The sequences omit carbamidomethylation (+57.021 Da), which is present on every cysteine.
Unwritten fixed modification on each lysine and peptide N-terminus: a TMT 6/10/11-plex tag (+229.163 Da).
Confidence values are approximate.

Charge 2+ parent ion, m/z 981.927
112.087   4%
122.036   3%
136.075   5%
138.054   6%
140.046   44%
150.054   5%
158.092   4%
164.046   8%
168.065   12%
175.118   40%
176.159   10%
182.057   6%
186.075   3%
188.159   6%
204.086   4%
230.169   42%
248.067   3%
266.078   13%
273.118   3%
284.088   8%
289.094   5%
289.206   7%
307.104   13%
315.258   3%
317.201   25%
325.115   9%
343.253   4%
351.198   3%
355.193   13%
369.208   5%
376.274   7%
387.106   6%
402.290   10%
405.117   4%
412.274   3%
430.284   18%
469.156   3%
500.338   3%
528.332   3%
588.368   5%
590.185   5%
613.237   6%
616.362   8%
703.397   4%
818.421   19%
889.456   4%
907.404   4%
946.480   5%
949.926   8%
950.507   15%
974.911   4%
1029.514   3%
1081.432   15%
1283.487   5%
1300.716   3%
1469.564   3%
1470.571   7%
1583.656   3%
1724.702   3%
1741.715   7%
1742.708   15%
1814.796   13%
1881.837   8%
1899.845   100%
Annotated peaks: {"112.087": "immonium R-NH3", "136.075": "immonium Y", "158.092": "y1-NH3", "175.118": "y1", "230.169": "tag ion", "273.118": "y2-NH3", "289.206": "a1", "317.201": "b1", "402.290": "a2", "412.274": "b2-H2O", "430.284": "b2", "588.368": "a3", "613.237": "y4", "616.362": "b3", "703.397": "b4", "818.421": "b5", "889.456": "b6", "946.480": "b7", "949.926": "precursor-CH4SO²⁺", "1029.514": "b8-CH4SO", "1081.432": "y9-CH4SO", "1283.487": "y11-CH4SO", "1469.564": "y12-CH4SO"}
Top hit: SLWSDAGM[Oxidation]QECYDR
Reliability: near certain
Mods: oxidation on M8; Calculated monoisotopic mass: 1961.8451 Da; Share of listed intensity explained: 38%; Bonds covered: 9 of 13; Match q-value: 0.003; Source protein: Guanine nucleotide-binding protein subunit alpha (NEMVEDRAFT_v1g242737, A7S470); Protein's organism: Nematostella vectensis; Neutral mass: 1961.839 Da; Residues whose order the peaks leave open: M8-E10, C11-D13

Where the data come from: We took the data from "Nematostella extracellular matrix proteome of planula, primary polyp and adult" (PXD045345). Taxonomy: Nematostella vectensis. Conditions of this sample: material: decellularized mesoglea (extracellular matrix). Protease for the digest: trypsin. Spectra were acquired on Q Exactive.